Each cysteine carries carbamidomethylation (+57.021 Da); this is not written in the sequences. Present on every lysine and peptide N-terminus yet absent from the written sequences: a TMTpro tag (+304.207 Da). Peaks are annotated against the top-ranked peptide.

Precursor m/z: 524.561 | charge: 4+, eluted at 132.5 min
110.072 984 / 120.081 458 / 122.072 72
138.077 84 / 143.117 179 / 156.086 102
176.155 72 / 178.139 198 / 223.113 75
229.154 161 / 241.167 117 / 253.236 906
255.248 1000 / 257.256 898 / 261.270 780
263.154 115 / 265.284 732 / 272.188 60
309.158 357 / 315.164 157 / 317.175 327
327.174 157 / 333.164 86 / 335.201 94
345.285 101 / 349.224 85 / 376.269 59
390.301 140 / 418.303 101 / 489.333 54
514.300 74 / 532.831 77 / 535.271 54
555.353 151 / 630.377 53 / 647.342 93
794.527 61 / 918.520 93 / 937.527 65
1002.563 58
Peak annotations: y4 514.300; y8 918.520; b1 418.303; b2 555.353; b7^2 532.831; y5-18^2 317.175; a1 390.301; H immonium 110.072
Leading candidate: LHPGLLELLGPHLEPR
Confidence: strong
Mods: only the fixed ones | Molecular formula: C91[13C]7H160N24[15N]2O24 | Bond coverage: 5 of 15 | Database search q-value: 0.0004 | Precursor neutral mass: 2094.215 Da | Order not shown by the fragments: P3-E7, L9-H12, L13-R16

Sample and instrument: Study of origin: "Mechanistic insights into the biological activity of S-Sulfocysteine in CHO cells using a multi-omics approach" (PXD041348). The sample is from Cricetulus griseus. The sample: run type: fraction series; strain: CHO-K1 GS; material: cells; extract: tryptic peptides, high pH reversed-phase fraction; fraction: fraction 4. The peptides come from proteins digested with trypsin. Instrument = timsTOF Pro.